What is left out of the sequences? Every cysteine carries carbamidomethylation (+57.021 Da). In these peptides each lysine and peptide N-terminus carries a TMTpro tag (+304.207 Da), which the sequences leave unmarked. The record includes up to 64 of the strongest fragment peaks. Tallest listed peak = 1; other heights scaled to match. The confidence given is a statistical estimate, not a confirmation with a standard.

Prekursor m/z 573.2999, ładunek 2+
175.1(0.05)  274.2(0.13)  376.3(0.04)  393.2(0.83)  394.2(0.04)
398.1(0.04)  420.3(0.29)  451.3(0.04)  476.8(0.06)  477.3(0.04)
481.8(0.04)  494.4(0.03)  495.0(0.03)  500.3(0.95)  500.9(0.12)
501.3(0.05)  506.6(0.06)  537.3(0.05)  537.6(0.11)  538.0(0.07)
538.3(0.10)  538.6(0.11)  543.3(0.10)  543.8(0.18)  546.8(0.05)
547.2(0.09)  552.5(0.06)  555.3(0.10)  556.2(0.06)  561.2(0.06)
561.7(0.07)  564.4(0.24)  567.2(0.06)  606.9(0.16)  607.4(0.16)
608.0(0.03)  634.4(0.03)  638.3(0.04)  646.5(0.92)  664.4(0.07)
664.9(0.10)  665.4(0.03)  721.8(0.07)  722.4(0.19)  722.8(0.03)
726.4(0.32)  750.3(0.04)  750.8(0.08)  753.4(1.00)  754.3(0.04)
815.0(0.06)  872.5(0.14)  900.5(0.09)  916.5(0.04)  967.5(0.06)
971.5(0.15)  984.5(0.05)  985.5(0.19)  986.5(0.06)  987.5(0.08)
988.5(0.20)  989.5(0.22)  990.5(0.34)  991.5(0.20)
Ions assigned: y1 +R at 175.1, y3 +FA at 393.2, y6 +FAD at 726.4, b1 +D at 420.3, b2 +F at 567.2, b3 +A at 638.3, b4 +D at 753.4, b5 +F at 900.5, b6 +A at 971.5, y3-NH3 at 376.3, y5-H2O at 561.2, precursor-H2O 2+ at 564.4, y3 isotope at 394.2, b4 isotope at 754.3
Top candidate: DFADFAR
Confidence: 98%
Modifications: only the fixed ones
Molecular formula: C46[13C]7H77N11[15N]2O15
Monoisotopic mass: 1144.5838 Da
Precursor error: +1.3 ppm
Intensity explained: 34%
Backbone bonds with an ion: 6 of 6
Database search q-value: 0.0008
Protein's organism: Streptomyces formicae
Neutral mass: 1144.585 Da
Stretches of unproven order: none

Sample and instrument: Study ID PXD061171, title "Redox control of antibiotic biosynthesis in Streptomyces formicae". The specimen is from Streptomyces formicae. Conditions of this sample: material: whole-cell biomass; medium: SFM agar; time: 5 days growth. enzyme=trypsin. The measurements used Orbitrap Eclipse as the mass spectrometer and CID for fragmentation. Low-resolution MS/MS; allow 0.5 m/z on fragment masses.